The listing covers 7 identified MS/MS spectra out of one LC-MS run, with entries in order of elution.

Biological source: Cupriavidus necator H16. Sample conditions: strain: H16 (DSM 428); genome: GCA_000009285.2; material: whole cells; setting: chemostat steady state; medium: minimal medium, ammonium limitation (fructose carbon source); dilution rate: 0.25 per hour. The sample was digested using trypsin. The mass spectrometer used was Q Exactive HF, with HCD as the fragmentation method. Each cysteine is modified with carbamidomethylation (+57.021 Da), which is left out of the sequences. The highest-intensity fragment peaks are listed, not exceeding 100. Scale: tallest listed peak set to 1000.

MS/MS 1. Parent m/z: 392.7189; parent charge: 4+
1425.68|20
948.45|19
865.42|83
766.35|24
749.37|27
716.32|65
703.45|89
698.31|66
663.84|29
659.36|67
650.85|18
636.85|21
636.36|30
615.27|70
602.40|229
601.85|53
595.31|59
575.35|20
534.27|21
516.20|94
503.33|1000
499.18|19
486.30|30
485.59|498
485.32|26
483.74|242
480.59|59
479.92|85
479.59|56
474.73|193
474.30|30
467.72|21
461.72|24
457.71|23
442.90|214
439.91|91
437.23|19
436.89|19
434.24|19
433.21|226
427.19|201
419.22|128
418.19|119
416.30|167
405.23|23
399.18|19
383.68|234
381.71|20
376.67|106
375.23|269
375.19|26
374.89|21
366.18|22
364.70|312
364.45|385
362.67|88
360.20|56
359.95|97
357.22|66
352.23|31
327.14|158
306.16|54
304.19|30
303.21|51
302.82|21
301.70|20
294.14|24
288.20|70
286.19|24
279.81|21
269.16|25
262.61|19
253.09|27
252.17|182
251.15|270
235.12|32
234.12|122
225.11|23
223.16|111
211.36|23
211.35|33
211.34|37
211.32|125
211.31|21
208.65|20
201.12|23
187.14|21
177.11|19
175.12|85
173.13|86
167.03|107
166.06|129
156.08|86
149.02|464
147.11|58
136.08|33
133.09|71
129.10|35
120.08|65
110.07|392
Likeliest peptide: LHN(deam)RDEVTVSLRK
Confidence: 0.99
Mods: deamidation on N3
Theoretical neutral mass: 1566.8478 Da
Bonds covered: 10 of 12
Precursor neutral mass: 1566.846 Da
Peak annotations: 110.07 (imm. H), 129.10 (y(1)-H2O), 147.11 (y(1)), 173.13 (internal-VT-CO), 201.12 (internal-VT), 208.65 (y(3)^2+), 223.16 (a(2)), 251.15 (b(2)), 252.17 (y(4)^2+), 253.09 (internal-HN(deam)), 286.19 (y(2)-NH3), 301.70 (y(5)^2+), 303.21 (y(2)), 352.23 (y(6)^2+), 357.22 (internal-SLR), 364.45 (y(12)^4+), 364.70 (y(12)^4+ isotope), 366.18 (b(3)), 383.68 (b(6)^2+), 416.30 (y(3)), 433.21 (b(7)^2+), 439.91 (y(11)^3+), 474.73 (b(8)-H2O^2+), 483.74 (b(8)^2+), 485.32 (y(4)-H2O), 485.59 (y(12)^3+), 486.30 (y(4)-NH3), 503.33 (y(4)), 516.20 (internal-N(deam)RDE), 601.85 (y(10)^2+), 602.40 (y(5)), 650.85 (y(11)-NH3^2+), 659.36 (y(11)^2+), 703.45 (y(6)), 766.35 (b(6)), 865.42 (b(7)), 948.45 (b(8)-H2O)

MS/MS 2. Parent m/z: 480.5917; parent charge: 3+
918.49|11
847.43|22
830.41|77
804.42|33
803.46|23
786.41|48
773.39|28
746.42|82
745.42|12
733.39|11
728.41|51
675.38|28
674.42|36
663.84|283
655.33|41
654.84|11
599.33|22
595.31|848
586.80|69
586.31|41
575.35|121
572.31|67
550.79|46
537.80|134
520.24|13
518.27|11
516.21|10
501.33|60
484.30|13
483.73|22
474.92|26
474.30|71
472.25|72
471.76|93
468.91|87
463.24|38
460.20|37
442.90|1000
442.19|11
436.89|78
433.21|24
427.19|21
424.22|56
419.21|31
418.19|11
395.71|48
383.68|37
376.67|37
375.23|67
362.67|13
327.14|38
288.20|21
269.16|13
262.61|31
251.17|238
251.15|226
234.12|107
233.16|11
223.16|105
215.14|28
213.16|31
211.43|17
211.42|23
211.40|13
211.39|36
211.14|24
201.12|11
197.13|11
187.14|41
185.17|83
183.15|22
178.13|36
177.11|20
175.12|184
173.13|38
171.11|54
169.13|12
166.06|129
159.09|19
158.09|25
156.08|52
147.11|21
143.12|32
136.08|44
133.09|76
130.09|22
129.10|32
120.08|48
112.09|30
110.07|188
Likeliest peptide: LHN(deam)RDEVTVSLR
Confidence: 0.99
Mods: deamidation on N3
Theoretical neutral mass: 1438.7528 Da
Bonds covered: 11 of 11
Precursor neutral mass: 1438.753 Da
Peak annotations: 110.07 (imm. H), 112.09 (imm. R-NH3), 158.09 (y(1)-NH3), 173.13 (internal-VT-CO), 175.12 (y(1)), 201.12 (internal-VT), 223.16 (a(2)), 251.15 (b(2)), 288.20 (y(2)), 375.23 (y(3)), 383.68 (b(6)^2+), 433.21 (b(7)^2+), 442.90 (y(11)^3+), 474.30 (y(4)), 483.73 (b(8)^2+), 516.21 (internal-N(deam)RDE), 537.80 (y(9)^2+), 575.35 (y(5)), 586.31 (y(10)-H2O^2+), 586.80 (y(10)-NH3^2+), 595.31 (y(10)^2+), 654.84 (y(11)-H2O^2+), 655.33 (y(11)-NH3^2+), 663.84 (y(11)^2+), 674.42 (y(6)), 803.46 (y(7)), 918.49 (y(8))

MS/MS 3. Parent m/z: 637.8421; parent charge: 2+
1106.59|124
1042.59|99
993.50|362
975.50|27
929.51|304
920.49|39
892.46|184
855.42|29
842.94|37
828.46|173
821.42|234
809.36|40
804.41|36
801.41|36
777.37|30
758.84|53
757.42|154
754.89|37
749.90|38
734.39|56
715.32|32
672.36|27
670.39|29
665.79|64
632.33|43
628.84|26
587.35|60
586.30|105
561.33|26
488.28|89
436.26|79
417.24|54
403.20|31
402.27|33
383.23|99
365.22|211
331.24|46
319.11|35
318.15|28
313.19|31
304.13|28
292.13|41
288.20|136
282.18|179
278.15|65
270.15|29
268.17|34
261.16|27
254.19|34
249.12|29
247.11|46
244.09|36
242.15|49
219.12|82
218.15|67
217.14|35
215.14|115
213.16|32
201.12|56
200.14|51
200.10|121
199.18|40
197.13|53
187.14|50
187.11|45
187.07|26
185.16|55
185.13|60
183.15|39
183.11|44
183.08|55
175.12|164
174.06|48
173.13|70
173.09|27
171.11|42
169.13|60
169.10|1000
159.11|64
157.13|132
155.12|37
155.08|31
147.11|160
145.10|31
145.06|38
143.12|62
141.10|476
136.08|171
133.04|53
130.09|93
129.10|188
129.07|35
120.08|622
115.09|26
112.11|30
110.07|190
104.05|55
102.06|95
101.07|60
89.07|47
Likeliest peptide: (+26)-AAITASM(ox)VAELR
Confidence: 0.85
Mods: an acetaldehyde adduct on the N-terminus and oxidation on M7
Theoretical neutral mass: 1273.6700 Da
Bonds covered: 10 of 11
Precursor neutral mass: 1273.670 Da
Peak annotations: 102.06 (imm. E), 104.05 (imm. M), 141.10 (a(2)), 143.12 (internal-VA-CO), 145.10 (internal-TA-CO), 155.08 (internal-TA-H2O), 157.13 (internal-AI-CO), 169.10 (b(2)), 171.11 (internal-VA), 173.09 (internal-TA), 175.12 (y(1)), 185.13 (internal-AI), 187.14 (internal-IT-CO), 197.13 (internal-IT-H2O), 215.14 (internal-IT), 219.12 (internal-M(ox)V-CO), 247.11 (internal-M(ox)V), 254.19 (a(3)), 282.18 (b(3)), 288.20 (y(2)), 318.15 (internal-M(ox)VA), 365.22 (b(4)-H2O), 383.23 (b(4)), 417.24 (y(3)), 436.26 (b(5)-H2O), 488.28 (y(4)), 587.35 (y(5)), 628.84 (precursor-H2O^2+), 670.39 (y(6)-CH4SO), 734.39 (y(6)), 757.42 (y(7)-CH4SO), 821.42 (y(7)), 828.46 (y(8)-CH4SO), 892.46 (y(8)), 929.51 (y(9)-CH4SO), 975.50 (y(9)-H2O), 993.50 (y(9)), 1042.59 (y(10)-CH4SO), 1106.59 (y(10))

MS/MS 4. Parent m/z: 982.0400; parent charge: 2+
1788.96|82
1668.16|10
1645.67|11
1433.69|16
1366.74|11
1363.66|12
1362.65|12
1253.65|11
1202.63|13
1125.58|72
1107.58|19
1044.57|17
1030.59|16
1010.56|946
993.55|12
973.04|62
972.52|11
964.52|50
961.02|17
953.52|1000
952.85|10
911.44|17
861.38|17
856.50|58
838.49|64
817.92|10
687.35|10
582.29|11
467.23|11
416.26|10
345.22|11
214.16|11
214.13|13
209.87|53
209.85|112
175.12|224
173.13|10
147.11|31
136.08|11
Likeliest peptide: GRGNVIIQN(deam)GPPVSAVLDR
Confidence: 0.90
Mods: deamidation on N9
Theoretical neutral mass: 1962.0647 Da
Bonds covered: 6 of 18
Precursor neutral mass: 1962.065 Da
Peak annotations: 175.12 (y(1)), 214.13 (b(2)), 467.23 (b(5)-NH3), 838.49 (b(8)), 953.52 (b(9)), 973.04 (precursor-H2O^2+), 1010.56 (y(10)), 1125.58 (y(11)), 1253.65 (y(12)), 1366.74 (y(13)), 1788.96 (b(18))

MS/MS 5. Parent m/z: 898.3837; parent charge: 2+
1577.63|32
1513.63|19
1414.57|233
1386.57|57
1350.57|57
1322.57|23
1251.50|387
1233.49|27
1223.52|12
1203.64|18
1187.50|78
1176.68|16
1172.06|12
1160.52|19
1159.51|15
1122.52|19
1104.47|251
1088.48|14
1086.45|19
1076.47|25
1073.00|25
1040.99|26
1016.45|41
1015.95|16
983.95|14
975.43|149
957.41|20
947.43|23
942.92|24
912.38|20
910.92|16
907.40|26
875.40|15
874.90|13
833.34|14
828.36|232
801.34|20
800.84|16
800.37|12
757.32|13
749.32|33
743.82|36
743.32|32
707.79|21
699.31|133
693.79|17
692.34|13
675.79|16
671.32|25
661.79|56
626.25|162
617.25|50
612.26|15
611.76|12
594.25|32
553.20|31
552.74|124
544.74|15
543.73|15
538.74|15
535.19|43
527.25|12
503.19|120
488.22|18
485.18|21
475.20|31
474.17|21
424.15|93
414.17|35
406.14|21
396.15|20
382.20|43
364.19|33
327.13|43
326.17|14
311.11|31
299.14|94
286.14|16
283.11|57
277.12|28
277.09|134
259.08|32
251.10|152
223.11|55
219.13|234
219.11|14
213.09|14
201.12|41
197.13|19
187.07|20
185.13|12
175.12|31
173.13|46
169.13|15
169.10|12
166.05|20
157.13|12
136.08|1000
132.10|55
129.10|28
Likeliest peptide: M(diox)TTHPVEFEM(ox)YYSL
Confidence: 0.85
Mods: dioxidation on M1 and oxidation on M10
Theoretical neutral mass: 1794.7481 Da
Bonds covered: 9 of 13
Precursor neutral mass: 1794.753 Da
Peak annotations: 132.10 (y(1)), 136.08 (imm. Y), 169.13 (internal-PV-CO), 197.13 (internal-PV), 201.12 (y(2)-H2O), 219.13 (y(2)), 223.11 (internal-YS-CO), 251.10 (internal-YS), 259.08 (internal-EM(ox)-H2O), 277.09 (internal-EM(ox)), 277.12 (internal-EF), 283.11 (internal-M(ox)Y-CO), 299.14 (internal-YY-CO), 311.11 (internal-M(ox)Y), 326.17 (internal-PVE), 327.13 (internal-YY), 364.19 (y(3)-H2O), 382.20 (y(3)), 396.15 (internal-YYS-H2O), 414.17 (internal-YYS), 424.15 (internal-FEM(ox)), 474.17 (internal-M(ox)YY), 475.20 (a(4)), 485.18 (b(4)-H2O), 488.22 (b(8)^2+), 503.19 (b(4)), 527.25 (y(4)-H2O), 543.73 (b(9)-H2O^2+), 552.74 (b(9)^2+), 553.20 (internal-EFEM(ox)), 617.25 (b(10)-H2O^2+), 626.25 (b(10)^2+), 671.32 (a(6)), 699.31 (b(6)), 707.79 (b(11)^2+), 749.32 (internal-PVEFEM(ox)), 800.37 (a(7)), 828.36 (b(7)), 947.43 (a(8)), 957.41 (b(8)-H2O), 975.43 (b(8)), 1076.47 (a(9)), 1086.45 (b(9)-H2O), 1104.47 (b(9)), 1187.50 (b(10)-CH4SO), 1233.49 (b(10)-H2O), 1251.50 (b(10)), 1350.57 (b(11)-CH4SO), 1386.57 (a(11)), 1414.57 (b(11)), 1513.63 (b(12)-CH4SO), 1577.63 (b(12))

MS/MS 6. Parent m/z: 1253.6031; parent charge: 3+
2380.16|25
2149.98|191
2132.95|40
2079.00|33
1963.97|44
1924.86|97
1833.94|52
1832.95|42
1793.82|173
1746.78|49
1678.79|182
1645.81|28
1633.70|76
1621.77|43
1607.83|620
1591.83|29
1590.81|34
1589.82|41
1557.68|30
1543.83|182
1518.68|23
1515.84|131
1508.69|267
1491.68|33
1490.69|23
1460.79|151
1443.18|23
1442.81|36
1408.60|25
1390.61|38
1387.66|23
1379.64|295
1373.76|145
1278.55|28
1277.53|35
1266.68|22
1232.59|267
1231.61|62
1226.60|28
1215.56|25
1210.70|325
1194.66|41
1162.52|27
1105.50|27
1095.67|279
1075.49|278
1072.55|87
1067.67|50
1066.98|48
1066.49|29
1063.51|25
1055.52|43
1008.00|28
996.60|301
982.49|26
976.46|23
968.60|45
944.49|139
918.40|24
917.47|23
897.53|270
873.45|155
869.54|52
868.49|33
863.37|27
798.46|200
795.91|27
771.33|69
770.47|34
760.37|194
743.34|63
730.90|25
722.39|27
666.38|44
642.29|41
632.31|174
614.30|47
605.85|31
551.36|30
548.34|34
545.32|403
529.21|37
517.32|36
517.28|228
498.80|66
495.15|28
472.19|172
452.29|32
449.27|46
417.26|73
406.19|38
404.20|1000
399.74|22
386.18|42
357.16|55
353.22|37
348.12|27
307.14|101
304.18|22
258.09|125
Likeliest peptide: RFLQPGVVVVDYSM(ox)PQMDGLEFCQALQDLPCK via the M+2 peak
Confidence: 0.99
Mods: oxidation on M14
Theoretical neutral mass: 3755.7820 Da
Bonds covered: 26 of 31
Precursor neutral mass: 3757.787 Da (M+2 peak)
Peak annotations: 258.09 (internal-PC), 304.18 (b(2)), 307.14 (y(2)), 353.22 (internal-PGVV), 357.16 (internal-PQM), 386.18 (y(3)-H2O), 399.74 (b(7)^2+), 404.20 (y(3)), 417.26 (b(3)), 449.27 (b(8)^2+), 452.29 (internal-PGVVV), 472.19 (internal-PQMD), 498.80 (b(9)^2+), 517.28 (y(4)), 517.32 (a(4)), 529.21 (internal-PQMDG), 545.32 (b(4)), 548.34 (b(10)^2+), 551.36 (internal-PGVVVV), 605.85 (b(11)^2+), 614.30 (y(5)-H2O), 632.31 (y(5)), 642.29 (internal-PQMDGL), 730.90 (b(13)^2+), 743.34 (y(6)-NH3), 760.37 (y(6)), 770.47 (a(7)), 798.46 (b(7)), 869.54 (a(8)), 873.45 (y(7)), 897.53 (b(8)), 944.49 (y(8)), 968.60 (a(9)), 982.49 (b(17)^2+), 996.60 (b(9)), 1055.52 (y(9)-NH3), 1066.49 (y(18)-H2O^2+), 1066.98 (y(18)-NH3^2+), 1067.67 (a(10)), 1072.55 (y(9)), 1075.49 (y(18)^2+), 1095.67 (b(10)), 1210.70 (b(11)), 1215.56 (y(10)-NH3), 1231.61 (precursor-CH4SO^3+), 1232.59 (y(10)), 1373.76 (b(12)), 1379.64 (y(11)), 1460.79 (b(13)), 1490.69 (y(12)-H2O), 1508.69 (y(12)), 1543.83 (b(14)-CH4SO), 1589.82 (b(14)-H2O), 1590.81 (b(14)-NH3), 1607.83 (b(14)), 1621.77 (y(13)), 1678.79 (y(14)), 1793.82 (y(15)), 1832.95 (b(16)), 1833.94 (b(16) isotope), 1924.86 (y(16)), 1963.97 (b(17)), 2079.00 (b(18)), 2132.95 (y(18)-NH3), 2149.98 (y(18))

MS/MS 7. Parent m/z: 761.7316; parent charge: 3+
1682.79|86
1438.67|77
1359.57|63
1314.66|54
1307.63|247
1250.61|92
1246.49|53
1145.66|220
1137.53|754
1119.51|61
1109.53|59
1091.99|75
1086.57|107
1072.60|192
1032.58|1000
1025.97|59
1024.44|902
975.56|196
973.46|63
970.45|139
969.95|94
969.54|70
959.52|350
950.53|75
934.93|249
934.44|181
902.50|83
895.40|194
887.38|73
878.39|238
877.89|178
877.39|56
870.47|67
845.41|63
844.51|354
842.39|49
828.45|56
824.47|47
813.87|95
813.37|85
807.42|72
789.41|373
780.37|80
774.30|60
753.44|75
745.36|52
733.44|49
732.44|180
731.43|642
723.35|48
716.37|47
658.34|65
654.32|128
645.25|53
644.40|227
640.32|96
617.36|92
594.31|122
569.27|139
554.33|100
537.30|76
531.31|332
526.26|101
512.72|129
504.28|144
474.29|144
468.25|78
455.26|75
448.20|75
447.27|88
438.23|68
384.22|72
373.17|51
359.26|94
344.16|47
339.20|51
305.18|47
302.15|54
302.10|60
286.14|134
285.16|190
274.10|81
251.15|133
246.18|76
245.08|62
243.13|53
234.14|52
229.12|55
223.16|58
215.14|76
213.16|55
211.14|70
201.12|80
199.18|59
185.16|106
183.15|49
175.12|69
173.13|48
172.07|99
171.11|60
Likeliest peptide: HLPVM(ox)EGDELIGMLSIGDLVK via the M+1 peak
Confidence: 0.99
Mods: oxidation on M5
Theoretical neutral mass: 2281.1698 Da
Bonds covered: 17 of 20
Precursor neutral mass: 2282.173 Da (M+1 peak)
Peak annotations: 171.11 (internal-IG), 173.13 (internal-LS-CO), 183.15 (internal-LP-CO), 185.16 (internal-LV-CO), 201.12 (internal-LS), 211.14 (internal-LP), 213.16 (internal-LV), 215.14 (internal-EL-CO), 223.16 (a(2)), 229.12 (internal-DL), 243.13 (internal-EL), 245.08 (internal-DE), 246.18 (y(2)), 251.15 (b(2)), 286.14 (internal-IGD), 302.10 (internal-EGD), 302.15 (internal-IGM), 344.16 (internal-PVM(ox)), 359.26 (y(3)), 373.17 (internal-SIGD), 447.27 (b(4)), 448.20 (b(8)^2+), 474.29 (y(4)), 512.72 (b(9)^2+), 531.31 (y(5)), 569.27 (b(10)^2+), 594.31 (b(5)), 644.40 (y(6)), 645.25 (internal-PVM(ox)EGD), 654.32 (b(12)^2+), 716.37 (b(7)-CH4SO), 723.35 (b(6)), 731.43 (y(7)), 780.37 (b(7)), 844.51 (y(8)), 877.39 (b(8)-H2O), 878.39 (b(8)-H2O isotope), 895.40 (b(8)), 975.56 (y(9)), 1024.44 (b(9)), 1032.58 (y(10)), 1109.53 (a(10)), 1119.51 (b(10)-H2O), 1137.53 (b(10)), 1145.66 (y(11)), 1250.61 (b(11)), 1307.63 (b(12)), 1438.67 (b(13))